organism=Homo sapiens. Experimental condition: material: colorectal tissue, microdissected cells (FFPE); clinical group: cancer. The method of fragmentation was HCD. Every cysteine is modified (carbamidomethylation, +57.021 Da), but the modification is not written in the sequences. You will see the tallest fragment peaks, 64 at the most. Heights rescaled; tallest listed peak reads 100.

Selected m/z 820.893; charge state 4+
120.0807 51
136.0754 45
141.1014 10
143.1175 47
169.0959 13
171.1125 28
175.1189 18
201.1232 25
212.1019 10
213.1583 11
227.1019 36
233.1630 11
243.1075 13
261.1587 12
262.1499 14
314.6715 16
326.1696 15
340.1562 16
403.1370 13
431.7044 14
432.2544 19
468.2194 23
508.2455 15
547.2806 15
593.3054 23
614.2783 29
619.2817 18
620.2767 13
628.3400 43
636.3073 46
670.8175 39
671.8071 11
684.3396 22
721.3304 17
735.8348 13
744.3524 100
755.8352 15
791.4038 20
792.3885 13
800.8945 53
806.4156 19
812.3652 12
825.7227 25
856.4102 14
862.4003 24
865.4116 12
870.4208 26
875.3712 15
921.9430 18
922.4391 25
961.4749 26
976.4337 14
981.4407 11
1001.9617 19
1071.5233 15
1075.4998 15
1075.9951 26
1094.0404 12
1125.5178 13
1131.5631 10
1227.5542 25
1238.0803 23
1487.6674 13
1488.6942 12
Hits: {"AVPAPNQQPEVFCNQIFINNEWHDAVSR": "99%"}
Elemental formula: C145H214N42O44S | Theoretical neutral mass: 3279.5520 Da | Share of listed intensity explained: 65% | Cleavages seen: 15 of 27 | From protein: Aldehyde dehydrogenase, mitochondrial (ALDH2, P05091) | Residues: 24-51 | Neutral mass: 3279.543 Da | Order taken from the database: A1-V2, P3-Q8, P9-V11, N14-Q15, N19-E21, A25-V26
Peak assignments: 744.3524 [y12^2+], 800.8945 [y13^2+], 120.0807 [imm(F)], 143.1175 [a2], 636.3073 [int. PAPNQQ], 670.8175 [y11^2+], 227.1019 [int. PE], 614.2783 [y10^2+], 171.1125 [b2], 870.4208 [y7], 1075.9951 [y17^2+ M+1], 922.4391 [y15^2+ M+1], 825.7227 [y20^3+], 1227.5542 [y10], 1238.0803 [y20^2+], 468.2194 [int. PNQQ], 684.3396 [y6], 432.2544 [y4], 1001.9617 [y16^2+], 806.4156 [b8], 921.9430 [y15^2+], 175.1189 [y1], 1075.4998 [y17^2+], 326.1696 [int. PEV], 547.2806 [y5], 262.1499 [y2], 856.4102 [y14-NH3^2+], 169.0959 [int. PA], 792.3885 [y13-NH3^2+], 243.1075 [int. NQ], 735.8348 [y12-NH3^2+], 403.1370 [int. CNQ], 261.1587 [int. IF], 233.1630 [int. IF-CO], 141.1014 [int. PA-CO], 212.1019 [int. PN], 1131.5631 [b11]